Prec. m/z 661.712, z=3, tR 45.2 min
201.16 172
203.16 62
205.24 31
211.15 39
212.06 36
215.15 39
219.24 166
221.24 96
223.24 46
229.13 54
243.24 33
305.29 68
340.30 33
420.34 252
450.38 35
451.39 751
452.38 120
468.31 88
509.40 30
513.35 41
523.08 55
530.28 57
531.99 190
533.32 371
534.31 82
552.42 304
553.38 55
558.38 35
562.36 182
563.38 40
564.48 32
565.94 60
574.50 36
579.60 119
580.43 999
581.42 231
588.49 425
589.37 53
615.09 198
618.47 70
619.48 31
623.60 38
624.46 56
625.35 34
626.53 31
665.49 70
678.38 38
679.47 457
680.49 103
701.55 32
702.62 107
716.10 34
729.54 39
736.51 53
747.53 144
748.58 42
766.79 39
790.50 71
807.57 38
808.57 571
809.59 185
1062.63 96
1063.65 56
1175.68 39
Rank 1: [iTRAQ8plex]-AGM[Oxidation]VQRVQNEVK[iTRAQ8plex], probability 0.35
Precursor neutral mass: 1982.114 Da
Peak identities:
- y1, 451.39
- y1+i, 452.38
- b7^2, 531.99
- a3, 552.42
- b3-18, 562.36
- b3-18+i, 563.38
- b3, 580.43
- b3+i, 581.42
- y3 or b4, 679.47
- y9^2, 702.62
- b5-17, 790.50
- b5, 807.57
- b7, 1062.63
- b7+i, 1063.65

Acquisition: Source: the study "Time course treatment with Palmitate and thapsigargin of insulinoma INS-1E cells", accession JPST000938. Derived from Rattus rattus. Sample details: material: INS-1E insulinoma cells; strain: INS-1E. The peptides come from proteins digested with trypsin. MS2 spectra: CID, acquired on LTQ Orbitrap Velos. MS2 resolution: low (0.5 m/z tolerance).